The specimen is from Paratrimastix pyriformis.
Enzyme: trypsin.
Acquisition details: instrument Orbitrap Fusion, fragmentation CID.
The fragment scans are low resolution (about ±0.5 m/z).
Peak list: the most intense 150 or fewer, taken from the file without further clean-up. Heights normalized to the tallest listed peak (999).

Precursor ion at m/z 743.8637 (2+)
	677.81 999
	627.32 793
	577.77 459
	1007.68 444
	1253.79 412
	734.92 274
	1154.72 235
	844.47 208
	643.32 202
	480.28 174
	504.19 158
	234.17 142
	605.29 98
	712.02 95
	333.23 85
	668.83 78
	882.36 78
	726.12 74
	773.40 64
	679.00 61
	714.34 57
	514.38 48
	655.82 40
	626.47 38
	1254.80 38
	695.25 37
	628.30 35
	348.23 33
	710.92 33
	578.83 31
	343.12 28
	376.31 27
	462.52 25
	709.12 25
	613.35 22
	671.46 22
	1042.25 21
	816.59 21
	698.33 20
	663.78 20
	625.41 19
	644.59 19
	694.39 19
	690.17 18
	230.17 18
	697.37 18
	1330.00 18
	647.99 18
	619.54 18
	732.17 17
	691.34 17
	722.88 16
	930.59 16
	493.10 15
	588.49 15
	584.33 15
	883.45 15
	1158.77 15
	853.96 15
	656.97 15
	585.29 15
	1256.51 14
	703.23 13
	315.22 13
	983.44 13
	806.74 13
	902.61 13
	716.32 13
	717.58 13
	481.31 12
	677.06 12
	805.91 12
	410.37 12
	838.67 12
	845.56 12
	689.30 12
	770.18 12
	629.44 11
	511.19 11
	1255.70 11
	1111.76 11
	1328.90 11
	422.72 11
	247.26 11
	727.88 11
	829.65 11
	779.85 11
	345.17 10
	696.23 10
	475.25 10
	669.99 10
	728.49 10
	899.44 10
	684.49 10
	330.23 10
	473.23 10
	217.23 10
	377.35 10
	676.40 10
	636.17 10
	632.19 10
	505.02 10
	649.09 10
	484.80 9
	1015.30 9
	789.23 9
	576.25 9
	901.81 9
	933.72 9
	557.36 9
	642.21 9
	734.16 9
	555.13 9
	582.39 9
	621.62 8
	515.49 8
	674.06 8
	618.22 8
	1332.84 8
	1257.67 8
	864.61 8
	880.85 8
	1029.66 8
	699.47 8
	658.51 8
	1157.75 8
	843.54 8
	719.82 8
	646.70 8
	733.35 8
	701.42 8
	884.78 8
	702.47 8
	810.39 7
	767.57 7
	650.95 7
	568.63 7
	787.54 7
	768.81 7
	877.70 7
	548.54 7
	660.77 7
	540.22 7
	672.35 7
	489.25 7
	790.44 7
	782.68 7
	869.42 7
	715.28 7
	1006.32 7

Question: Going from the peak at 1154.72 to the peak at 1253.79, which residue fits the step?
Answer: Gap 99.07: valine (V), residue mass 99.07.

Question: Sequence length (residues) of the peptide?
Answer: A total of 11 residues.

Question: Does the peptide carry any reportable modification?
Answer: Yes, namely a TMT 6/10/11-plex tag on the N-terminus and carbamidomethylation on C2.

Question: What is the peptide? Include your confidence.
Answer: (tmt)-NC(cam)TPAAYFVTN (99%)

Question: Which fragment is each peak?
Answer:
234.17  y2 +TN
333.23  y3 +V
480.28  y4 +F
643.32  y5 +Y
714.34  y6 +A
882.36  y8 +PA
504.19  b2 +(tmt)-NC(cam)
605.29  b3 +T
773.40  b5 +PA
844.47  b6 +A
1007.68  b7 +Y
1154.72  b8 +F
1253.79  b9 +V
734.92  precursor-H2O²⁺
481.31  y4+i
505.02  b2+i
715.28  y6+i
845.56  b6+i
883.45  y8+i
1254.80  b9+i